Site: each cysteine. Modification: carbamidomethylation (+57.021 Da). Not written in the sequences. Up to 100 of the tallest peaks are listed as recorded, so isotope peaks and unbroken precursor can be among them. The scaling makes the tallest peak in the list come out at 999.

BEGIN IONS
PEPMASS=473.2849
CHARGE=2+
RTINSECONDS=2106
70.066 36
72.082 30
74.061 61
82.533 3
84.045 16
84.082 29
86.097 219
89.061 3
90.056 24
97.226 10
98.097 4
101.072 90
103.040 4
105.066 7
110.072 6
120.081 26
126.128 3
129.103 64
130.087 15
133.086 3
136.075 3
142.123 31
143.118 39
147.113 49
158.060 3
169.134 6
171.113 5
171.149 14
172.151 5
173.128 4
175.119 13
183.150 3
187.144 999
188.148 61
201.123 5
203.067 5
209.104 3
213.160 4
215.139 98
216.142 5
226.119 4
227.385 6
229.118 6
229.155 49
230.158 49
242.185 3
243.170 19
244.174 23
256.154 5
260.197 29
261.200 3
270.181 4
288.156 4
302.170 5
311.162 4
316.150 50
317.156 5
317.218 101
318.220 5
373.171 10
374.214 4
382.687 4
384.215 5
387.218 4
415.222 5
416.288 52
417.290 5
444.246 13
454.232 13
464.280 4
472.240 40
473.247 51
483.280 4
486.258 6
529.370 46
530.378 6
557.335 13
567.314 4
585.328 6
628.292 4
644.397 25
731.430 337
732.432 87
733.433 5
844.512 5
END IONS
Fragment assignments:
147.113,y1
260.197,y2
317.218,y3
416.288,y4
529.370,y5
644.397,y6
731.430,y7
844.512,y8
215.139,b2
302.170,b3
129.103,y1-H2O
130.087,y1-NH3
242.185,y2-H2O
243.170,y2-NH3
74.061,a1
187.144,a2
464.280,precursor-H2O^2+
143.118,int(GL-CO)
171.113,int(GL)
173.128,int(IS-CO)
201.123,int(IS)
203.067,int(SD)
213.160,int(IV)
229.118,int(DI)
270.181,int(IVG)
316.150,int(ISD)
72.082,immonium V
84.082,immonium K-NH3
86.097,immonium L/I
188.148,a2 13C
216.142,b2 13C
261.200,y2 13C
317.156,int(ISD) 13C
318.220,y3 13C
417.290,y4 13C
530.378,y5 13C
732.432,y7 13C
733.433,y7 13C2
Match: TISDIVGLK
Match probability: 0.99
Competing matches: none found
Mods: none
Chemical formula: C42H76N10O14
Calculated monoisotopic mass: 944.5542 Da
Bond coverage: 8 of 8
Source protein: Uncharacterized protein (MXAN_4685, Q1D3C2)
Residues: 17-25
Protein's organism: Myxococcus xanthus
Order taken from the database: none

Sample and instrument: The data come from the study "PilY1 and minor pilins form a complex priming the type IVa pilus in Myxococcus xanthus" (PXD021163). The analysed material came from Myxococcus xanthus DK 1622. Cells lysed in 2% SLS at 95 °C, reduced (TCEP), alkylated (iodoacetamide), acetone precipitated, trypsin digested, C18 desalted; nanoLC C18 120 min gradient on Q Exactive Plus, data-dependent MS/MS, label-free quantification (iBAQ). Sample details: strain: DK1622 derivative. The proteins underwent trypsin digestion.